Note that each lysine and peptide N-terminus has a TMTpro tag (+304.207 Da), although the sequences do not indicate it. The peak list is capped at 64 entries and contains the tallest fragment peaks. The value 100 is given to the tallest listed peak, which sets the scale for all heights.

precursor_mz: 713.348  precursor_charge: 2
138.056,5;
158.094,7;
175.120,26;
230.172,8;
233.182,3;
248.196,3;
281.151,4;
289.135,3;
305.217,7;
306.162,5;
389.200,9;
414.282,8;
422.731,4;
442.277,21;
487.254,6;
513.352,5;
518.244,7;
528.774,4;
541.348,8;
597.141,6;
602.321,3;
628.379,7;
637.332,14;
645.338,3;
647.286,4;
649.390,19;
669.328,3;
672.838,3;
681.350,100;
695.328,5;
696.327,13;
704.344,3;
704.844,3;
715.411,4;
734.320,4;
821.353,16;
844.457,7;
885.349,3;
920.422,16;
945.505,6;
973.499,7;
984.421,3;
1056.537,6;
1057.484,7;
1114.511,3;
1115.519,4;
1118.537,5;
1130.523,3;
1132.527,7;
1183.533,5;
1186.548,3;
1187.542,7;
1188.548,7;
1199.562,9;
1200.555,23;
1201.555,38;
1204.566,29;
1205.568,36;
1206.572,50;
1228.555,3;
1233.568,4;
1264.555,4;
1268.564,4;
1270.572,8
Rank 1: HVSSEEM[+15.9949]MR, probability 0.99
PTMs: oxidation on M7 | Formula: C51[13C]7H97N15[15N]2O20S2
Labelled peaks: 158.094 = y1-NH3; 175.120 = y1; 289.135 = y2-NH3; 305.217 = intact tag; 306.162 = y2; 389.200 = y3-CH4SO; 414.282 = a1; 422.731 = b5²⁺; 442.277 = b1; 487.254 = b6²⁺; 513.352 = a2; 518.244 = y4-CH4SO; 541.348 = b2; 628.379 = b3; 647.286 = y5-CH4SO; 681.350 = parent-CH4SO²⁺; 704.344 = parent-H2O²⁺; 704.844 = parent-H2O²⁺ isotope; 715.411 = b4; 734.320 = y6-CH4SO; 821.353 = y7-CH4SO; 844.457 = b5; 885.349 = y7; 920.422 = y8-CH4SO; 945.505 = a6; 973.499 = b6; 984.421 = y8; 1056.537 = b7-CH4SO; 1233.568 = b8-H2O

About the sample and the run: Biological source: Mus musculus. Sample details: run type: fraction series; material: neocortex; fraction: basic pH fraction 42. Cleavage enzyme: trypsin. Acquired on Orbitrap Exploris 480 with HCD.